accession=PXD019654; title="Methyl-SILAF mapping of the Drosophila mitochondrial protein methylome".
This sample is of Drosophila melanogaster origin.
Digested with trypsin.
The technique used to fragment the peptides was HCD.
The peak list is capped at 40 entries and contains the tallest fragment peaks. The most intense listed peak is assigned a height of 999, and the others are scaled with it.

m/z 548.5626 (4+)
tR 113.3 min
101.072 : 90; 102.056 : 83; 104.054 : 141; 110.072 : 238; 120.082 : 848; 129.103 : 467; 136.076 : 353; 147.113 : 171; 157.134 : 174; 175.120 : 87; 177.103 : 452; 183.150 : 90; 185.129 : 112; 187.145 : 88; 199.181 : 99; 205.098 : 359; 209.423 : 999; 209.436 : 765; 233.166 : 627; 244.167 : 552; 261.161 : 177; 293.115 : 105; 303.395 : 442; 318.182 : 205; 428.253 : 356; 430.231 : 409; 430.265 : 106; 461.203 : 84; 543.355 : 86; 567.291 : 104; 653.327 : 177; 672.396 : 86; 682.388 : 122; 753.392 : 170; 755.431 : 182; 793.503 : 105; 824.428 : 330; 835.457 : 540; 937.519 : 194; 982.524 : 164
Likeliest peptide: GFLAAGLAKPNTLIASVHPADK (fairly high, 90%)
Formula: C100H163N27O28; Mass error: +2.4 ppm; Share of listed intensity explained: 36%; Backbone bonds with an ion: 8 of 21; Neutral mass: 2190.221 Da
Ions assigned: 110.072 imm(H) | 120.082 imm(F) | 129.103 y1-H2O | 147.113 y1 | 177.103 a2 | 205.098 b2 | 318.182 b3 | 430.231 y4 | 567.291 y5 | 753.392 y7 | 824.428 y8 | 937.519 y9